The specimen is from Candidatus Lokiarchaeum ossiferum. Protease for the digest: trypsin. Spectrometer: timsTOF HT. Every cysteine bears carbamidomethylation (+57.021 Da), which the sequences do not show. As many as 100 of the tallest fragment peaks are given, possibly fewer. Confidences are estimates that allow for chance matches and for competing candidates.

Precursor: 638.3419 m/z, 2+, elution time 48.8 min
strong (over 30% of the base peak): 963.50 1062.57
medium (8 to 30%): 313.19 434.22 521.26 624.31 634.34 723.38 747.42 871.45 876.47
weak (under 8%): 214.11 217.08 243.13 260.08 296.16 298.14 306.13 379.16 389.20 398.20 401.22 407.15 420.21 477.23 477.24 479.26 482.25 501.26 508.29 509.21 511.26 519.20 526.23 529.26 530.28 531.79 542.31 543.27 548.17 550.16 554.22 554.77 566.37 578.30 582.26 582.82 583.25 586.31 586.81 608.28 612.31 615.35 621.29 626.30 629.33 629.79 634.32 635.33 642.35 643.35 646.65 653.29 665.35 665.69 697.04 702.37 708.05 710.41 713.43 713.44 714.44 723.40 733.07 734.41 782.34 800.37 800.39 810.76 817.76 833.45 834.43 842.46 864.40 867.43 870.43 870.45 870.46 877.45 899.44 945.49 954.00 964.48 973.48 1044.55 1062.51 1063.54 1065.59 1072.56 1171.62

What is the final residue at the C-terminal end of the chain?
The residue is lysine (K).

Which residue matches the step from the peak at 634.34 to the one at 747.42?
Measured gap 113.08 versus residue mass 113.08: a match to leucine or isoleucine (L/I).

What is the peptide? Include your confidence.
NVVSEILSGTEK [99%]

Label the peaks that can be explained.
296.16 is b3-NH3, 313.19 is b3, 434.22 is y4, 501.26 is a5, 521.26 is y5, 529.26 is b5, 531.79 is y10 2+, 629.33 is precursor-H2O 2+, 634.34 is y6, 642.35 is b6, 747.42 is y7, 842.46 is b8, 876.47 is y8, 945.49 is y9-H2O, 963.50 is y9, 1044.55 is y10-H2O, 1062.57 is y10